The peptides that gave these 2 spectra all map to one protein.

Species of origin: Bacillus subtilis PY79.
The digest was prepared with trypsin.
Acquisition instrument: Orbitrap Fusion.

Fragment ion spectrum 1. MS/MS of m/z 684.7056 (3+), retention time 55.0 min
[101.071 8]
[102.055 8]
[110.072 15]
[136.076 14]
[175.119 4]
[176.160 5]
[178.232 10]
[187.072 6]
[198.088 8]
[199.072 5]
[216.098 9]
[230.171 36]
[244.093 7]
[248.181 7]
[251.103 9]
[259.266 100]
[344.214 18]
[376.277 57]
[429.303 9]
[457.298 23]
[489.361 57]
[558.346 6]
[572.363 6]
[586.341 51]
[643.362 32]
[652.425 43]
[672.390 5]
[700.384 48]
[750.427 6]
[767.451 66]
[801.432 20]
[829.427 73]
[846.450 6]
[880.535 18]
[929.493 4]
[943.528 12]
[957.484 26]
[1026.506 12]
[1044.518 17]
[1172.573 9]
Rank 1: (tmt)-NIEGGEQSQLN(deam)YLK(tmt) (confidence 99%)
Ions assigned: 101.071 immonium Q | 102.055 immonium E | 136.076 immonium Y | 187.072 internal-EG | 198.088 internal-QS-H2O | 216.098 internal-QS | 230.171 intact tag | 244.093 internal-EGG | 344.214 b1 | 376.277 y1 | 429.303 a2 | 457.298 b2 | 489.361 y2 | 558.346 a3 | 586.341 b3 | 643.362 b4 | 652.425 y3 | 672.390 a5 | 700.384 b5 | 750.427 y4-NH3 | 767.451 y4 | 801.432 a6 | 829.427 b6 | 880.535 y5 | 929.493 a7 | 957.484 b7 | 1026.506 b8-H2O | 1044.518 b8 | 1172.573 b9

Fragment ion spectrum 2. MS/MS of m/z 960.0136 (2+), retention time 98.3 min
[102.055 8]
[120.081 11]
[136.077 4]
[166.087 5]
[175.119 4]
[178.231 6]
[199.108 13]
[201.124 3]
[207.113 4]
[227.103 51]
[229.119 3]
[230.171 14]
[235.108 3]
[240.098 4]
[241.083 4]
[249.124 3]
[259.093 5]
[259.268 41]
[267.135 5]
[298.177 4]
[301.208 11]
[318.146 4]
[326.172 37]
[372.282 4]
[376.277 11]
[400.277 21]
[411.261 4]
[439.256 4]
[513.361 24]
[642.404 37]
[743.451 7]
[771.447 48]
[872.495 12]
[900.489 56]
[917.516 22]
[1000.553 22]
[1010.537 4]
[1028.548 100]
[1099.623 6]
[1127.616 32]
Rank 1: (tmt)-AVLEEEQVPEVLSTF (confidence 99%)
Ions assigned: 102.055 immonium E | 120.081 immonium F | 166.087 y1 | 199.108 internal-PE-CO | 201.124 internal-LS | 227.103 internal-PE | 229.119 internal-EV | 230.171 intact tag | 241.083 internal-EE-H2O | 249.124 y2-H2O | 259.093 internal-EE | 267.135 y2 | 301.208 b1 | 326.172 internal-VPE | 372.282 a2 | 400.277 b2 | 439.256 internal-PEVL | 513.361 b3 | 642.404 b4 | 743.451 a5 | 771.447 b5 | 872.495 a6 | 900.489 b6 | 1000.553 a7 | 1010.537 b7-H2O | 1028.548 b7 | 1099.623 a8 | 1127.616 b8

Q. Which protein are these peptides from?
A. Glutamate--tRNA ligase (gltX, P22250).

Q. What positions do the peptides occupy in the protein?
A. NIEGGEQSQLNYLK (51-64), AVLEEEQVPEVLSTF (400-414).

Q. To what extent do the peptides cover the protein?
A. A total of 29 of 483 residues (6%).